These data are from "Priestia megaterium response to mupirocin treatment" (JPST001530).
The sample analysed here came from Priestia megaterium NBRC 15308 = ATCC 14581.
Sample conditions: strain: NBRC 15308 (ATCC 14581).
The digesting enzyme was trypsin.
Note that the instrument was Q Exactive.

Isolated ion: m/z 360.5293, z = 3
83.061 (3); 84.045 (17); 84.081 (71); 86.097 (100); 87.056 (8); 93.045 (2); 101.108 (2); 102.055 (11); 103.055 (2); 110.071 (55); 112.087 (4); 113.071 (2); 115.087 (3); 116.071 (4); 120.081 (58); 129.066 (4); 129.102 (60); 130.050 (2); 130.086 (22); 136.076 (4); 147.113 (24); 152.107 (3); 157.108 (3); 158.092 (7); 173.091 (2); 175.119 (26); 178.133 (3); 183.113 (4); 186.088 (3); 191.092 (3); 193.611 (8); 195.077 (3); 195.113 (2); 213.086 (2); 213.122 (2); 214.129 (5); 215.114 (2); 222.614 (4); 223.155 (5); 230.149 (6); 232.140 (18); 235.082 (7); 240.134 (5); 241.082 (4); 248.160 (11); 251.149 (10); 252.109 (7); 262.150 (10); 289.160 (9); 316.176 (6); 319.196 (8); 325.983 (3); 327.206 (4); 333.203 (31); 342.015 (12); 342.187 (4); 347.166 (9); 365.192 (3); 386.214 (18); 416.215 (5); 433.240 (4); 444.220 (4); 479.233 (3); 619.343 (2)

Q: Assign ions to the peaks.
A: 86.097 -> L/I immonium, 84.081 -> K-17 immonium, 129.102 -> y1-18, 120.081 -> F immonium, 147.113 -> y1, 130.086 -> y1-17, 84.045 -> E-18 immonium, 102.055 -> E immonium, 248.160 -> y2, 87.056 -> N immonium, 319.196 -> y3, 230.149 -> y2-18, 416.215 -> y4-17, 116.071 -> y2-17^2, 433.240 -> y4, 101.108 -> K immonium

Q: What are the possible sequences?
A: IKEEFNATK
Estimated confidence: secure

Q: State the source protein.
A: Peptidase M20 domain-containing protein 2 (BG04_2626, A0A0B6AKJ9), residues 380 to 388.

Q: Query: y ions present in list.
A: y1, y2, y3 and y4.

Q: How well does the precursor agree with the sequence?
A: Calculated m/z: 360.5292; error: +0.2 ppm.

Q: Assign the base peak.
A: The identity of the m/z 86.097 peak is L/I immonium: the immonium ion of leucine or isoleucine.